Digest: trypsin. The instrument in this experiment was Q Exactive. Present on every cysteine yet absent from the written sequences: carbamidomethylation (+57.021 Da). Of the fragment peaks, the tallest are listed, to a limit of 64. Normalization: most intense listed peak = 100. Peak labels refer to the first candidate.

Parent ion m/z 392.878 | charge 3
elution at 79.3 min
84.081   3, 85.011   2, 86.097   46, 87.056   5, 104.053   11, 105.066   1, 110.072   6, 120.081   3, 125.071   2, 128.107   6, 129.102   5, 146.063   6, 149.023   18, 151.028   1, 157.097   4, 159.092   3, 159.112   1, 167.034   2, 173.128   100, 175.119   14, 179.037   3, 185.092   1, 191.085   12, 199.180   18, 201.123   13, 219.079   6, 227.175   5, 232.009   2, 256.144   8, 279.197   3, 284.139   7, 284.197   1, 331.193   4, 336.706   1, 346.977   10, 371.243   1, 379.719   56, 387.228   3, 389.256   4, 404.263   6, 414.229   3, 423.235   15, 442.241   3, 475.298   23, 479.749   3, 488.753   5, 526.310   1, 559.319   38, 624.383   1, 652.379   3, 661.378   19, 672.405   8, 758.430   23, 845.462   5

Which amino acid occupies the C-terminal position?
Residue: arginine (R).

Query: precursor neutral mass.
Multiplying (m/z − 1.00728) by 3 gives a neutral mass of 1175.612 Da.

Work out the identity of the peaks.
173.128,a2
379.719,y6^2
86.097,L/I immonium
475.298,y4
758.430,y6
661.378,y5
423.235,y7^2
175.119,y1
201.123,b2
191.085,int. MS-CO
104.053,M immonium
256.144,int. PW-CO
284.139,int. PW
219.079,int. MS
404.263,y3
845.462,y7
488.753,y8^2
331.193,y5^2
157.097,int. SP-CO
159.092,W immonium
84.081,K-NH3 immonium
479.749,y8-H2O^2
414.229,y7-H2O^2
185.092,int. SP

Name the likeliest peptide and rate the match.
#1 SIMSPWATKR [99%]

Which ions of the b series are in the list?
b2.

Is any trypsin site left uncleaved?
1 skipped, after K9.

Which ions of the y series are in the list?
y1, y3, y4, y5, y6, y7 and y8.